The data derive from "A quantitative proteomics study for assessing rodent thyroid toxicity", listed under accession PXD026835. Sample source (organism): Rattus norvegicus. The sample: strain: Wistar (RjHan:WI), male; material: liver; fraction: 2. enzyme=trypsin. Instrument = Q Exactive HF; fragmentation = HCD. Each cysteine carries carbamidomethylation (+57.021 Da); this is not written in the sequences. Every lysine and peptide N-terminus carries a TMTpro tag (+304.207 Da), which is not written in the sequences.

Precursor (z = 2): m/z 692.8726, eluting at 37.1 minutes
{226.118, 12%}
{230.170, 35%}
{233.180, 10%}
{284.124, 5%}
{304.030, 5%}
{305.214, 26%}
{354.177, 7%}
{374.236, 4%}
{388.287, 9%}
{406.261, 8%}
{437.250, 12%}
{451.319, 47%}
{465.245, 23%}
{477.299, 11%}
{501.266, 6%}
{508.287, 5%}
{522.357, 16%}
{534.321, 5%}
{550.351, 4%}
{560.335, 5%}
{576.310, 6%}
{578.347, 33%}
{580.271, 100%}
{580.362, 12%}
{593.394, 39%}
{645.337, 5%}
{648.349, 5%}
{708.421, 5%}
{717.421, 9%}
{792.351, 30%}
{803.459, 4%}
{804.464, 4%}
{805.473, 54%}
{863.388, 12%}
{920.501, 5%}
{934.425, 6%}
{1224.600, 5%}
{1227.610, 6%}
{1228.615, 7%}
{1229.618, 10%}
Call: CDPDAAK
Confidence: almost certain, 99%
Modified residues: only the fixed ones | Molecular formula: C46[13C]14H99N11[15N]4O19S | Calculated mass: 1383.7313 Da | Backbone bonds with an ion: 6 of 6 | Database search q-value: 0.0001 | Source protein: inorganic diphosphatase (Ppa1, Q499R7) | Location: 296-302 | Precursor neutral mass: 1383.731 Da
Labelled peaks:
ion	m/z
y1	451.319
y2	522.357
y3	593.394
y4	708.421
y5	805.473
y6	920.501
b1	465.245
b2	580.271
b4	792.351
b5	863.388
b6	934.425
a1	437.250
int. PDA	284.124
intact tag	305.214